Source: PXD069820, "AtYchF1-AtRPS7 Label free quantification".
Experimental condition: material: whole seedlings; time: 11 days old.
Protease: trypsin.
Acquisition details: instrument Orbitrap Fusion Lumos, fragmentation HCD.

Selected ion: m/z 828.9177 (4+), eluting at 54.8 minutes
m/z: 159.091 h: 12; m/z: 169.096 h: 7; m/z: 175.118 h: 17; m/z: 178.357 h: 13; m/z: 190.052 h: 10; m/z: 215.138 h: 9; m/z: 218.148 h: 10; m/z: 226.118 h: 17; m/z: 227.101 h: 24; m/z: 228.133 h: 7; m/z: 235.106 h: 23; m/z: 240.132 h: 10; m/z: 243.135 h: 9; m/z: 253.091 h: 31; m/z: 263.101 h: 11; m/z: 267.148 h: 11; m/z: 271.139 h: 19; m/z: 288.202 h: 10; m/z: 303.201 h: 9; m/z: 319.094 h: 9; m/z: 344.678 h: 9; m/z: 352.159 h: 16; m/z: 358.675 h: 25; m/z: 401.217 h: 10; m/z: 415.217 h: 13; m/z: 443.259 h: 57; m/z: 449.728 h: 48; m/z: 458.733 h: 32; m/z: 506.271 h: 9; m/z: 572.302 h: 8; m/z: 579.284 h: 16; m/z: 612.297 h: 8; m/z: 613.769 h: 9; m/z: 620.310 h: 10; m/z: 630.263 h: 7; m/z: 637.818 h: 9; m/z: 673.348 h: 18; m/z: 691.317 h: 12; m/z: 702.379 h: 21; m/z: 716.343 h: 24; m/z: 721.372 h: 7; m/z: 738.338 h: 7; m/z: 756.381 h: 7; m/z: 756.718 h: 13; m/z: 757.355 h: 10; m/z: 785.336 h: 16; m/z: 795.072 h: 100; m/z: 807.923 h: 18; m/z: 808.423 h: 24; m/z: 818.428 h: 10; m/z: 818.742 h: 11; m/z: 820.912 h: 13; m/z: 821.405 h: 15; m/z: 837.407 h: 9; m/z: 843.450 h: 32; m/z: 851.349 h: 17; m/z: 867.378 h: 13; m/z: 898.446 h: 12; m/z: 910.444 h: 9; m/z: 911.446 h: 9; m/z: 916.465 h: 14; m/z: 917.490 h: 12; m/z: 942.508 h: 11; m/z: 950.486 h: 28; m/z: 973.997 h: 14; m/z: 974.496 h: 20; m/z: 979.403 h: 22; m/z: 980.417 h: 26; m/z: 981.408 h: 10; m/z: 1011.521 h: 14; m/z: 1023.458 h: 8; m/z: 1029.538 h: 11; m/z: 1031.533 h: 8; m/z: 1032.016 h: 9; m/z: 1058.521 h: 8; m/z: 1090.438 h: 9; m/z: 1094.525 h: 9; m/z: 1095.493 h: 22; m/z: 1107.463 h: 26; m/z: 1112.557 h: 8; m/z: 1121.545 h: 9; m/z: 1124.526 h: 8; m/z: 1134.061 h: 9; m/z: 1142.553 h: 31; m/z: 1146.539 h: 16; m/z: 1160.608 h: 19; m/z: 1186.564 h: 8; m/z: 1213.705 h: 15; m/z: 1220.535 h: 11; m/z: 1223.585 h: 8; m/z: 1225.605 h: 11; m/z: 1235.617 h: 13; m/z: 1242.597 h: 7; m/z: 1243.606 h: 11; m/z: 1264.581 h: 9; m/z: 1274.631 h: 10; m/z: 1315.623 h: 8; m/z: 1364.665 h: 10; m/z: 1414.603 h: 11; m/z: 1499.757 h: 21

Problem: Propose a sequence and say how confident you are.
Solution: DHVLNHLSIPAAC[Carbamidomethyl]FTHPEISMVGLTEPQAK (confident)

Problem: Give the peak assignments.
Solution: y2 218.148 | int PAA 240.132 | b2 253.091 | b3 352.159 | b6 2+ 358.675 | int MVGL 401.217 | b7 2+ 415.217 | y4 443.259 | b8-H2O 2+ 449.728 | b8 2+ 458.733 | b9-H2O 2+ 506.271 | y5 572.302 | b5 579.284 | y6 673.348 | b6 716.343 | y8 843.450 | b8-H2O 898.446 | b8 916.465 | y9 942.508 | b9-H2O 1011.521 | b9 1029.538 | y19 2+ 1058.521 | y21 2+ 1142.553 | y23 2+ 1242.597 | y14 1499.757

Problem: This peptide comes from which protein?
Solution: Dihydrolipoyl dehydrogenase 1, chloroplastic (LPD1, A8MS68), residues 429 to 458; it is shared, with other genes numbering 2.

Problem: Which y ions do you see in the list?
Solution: y2, y4, y5, y6, y8, y9, y14, y19, y21 and y23.

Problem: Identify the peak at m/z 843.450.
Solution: mz=843.450; ion=y8; description=the last 8 residues (GLTEPQAK), charge 1+